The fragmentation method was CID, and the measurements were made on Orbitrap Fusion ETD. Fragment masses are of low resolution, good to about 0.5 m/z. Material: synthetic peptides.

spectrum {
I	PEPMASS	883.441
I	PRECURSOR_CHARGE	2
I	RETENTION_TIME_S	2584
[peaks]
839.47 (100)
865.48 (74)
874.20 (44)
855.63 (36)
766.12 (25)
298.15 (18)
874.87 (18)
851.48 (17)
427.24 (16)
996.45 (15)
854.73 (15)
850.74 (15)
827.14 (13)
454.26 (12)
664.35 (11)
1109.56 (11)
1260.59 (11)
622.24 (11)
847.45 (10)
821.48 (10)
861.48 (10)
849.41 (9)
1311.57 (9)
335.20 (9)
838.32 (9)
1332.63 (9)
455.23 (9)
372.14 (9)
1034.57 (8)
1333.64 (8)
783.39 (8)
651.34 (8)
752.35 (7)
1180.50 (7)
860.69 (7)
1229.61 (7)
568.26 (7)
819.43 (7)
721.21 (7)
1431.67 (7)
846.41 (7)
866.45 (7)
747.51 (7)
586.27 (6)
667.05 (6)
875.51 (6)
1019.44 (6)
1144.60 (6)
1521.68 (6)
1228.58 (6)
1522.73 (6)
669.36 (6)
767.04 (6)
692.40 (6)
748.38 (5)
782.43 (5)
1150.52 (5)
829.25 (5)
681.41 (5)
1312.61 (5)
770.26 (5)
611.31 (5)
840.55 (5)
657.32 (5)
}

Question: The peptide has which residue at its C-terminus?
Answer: Arginine, written R.

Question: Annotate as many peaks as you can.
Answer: 335.20 -> y2, 622.24 -> y5, 721.21 -> y6, 849.41 -> y7, 996.45 -> y8, 1109.56 -> y9, 1180.50 -> y10, 783.39 -> y13^2, 827.14 -> y14^2, 586.27 -> b5, 657.32 -> b6, 1144.60 -> b10, 1431.67 -> b13, 681.41 -> y12-H2O^2, 568.26 -> b5-H2O, 752.35 -> b7-H2O, 874.20 -> p-H2O^2

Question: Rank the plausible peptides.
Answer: ISWQAAIFKVGDDC(cam)R
Probability correct: 99%
Not ruled out: -